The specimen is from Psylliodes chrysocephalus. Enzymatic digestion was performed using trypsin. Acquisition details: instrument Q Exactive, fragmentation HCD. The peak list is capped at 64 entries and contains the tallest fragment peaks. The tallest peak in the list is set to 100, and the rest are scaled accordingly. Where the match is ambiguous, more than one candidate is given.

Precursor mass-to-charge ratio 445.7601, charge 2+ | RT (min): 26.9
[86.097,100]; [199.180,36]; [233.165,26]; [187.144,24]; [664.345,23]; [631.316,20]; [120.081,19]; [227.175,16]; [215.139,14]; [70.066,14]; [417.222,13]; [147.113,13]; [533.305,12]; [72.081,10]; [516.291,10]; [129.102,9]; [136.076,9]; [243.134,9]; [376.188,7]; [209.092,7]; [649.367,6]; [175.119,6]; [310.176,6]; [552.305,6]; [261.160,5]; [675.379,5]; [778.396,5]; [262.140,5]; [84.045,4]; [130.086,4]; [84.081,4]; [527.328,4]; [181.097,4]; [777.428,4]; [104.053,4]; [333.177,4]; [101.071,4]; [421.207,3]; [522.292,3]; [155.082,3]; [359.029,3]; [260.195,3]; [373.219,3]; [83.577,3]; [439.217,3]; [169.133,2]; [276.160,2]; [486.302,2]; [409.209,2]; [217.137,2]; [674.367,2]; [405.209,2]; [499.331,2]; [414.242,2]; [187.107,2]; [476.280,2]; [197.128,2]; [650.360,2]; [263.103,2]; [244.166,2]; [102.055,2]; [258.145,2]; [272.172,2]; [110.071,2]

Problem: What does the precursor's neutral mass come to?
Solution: Subtract 1.00728 from the m/z and multiply the result by 2: 889.506 Da.

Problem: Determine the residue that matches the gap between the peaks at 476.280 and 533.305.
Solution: Gap: 57.025 | Match: glycine (G) | Residue mass: 57.021

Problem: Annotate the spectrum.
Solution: 175.12 y1 +R, 476.28 y4 +STI, 533.31 y5 +G, 664.35 y6 +M, 777.43 y7 +L, 227.18 b2 +IL, 199.18 a2, 86.10 immonium L/I, 104.05 immonium M

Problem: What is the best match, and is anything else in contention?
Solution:
- ILMGSTIR (confidence 99%)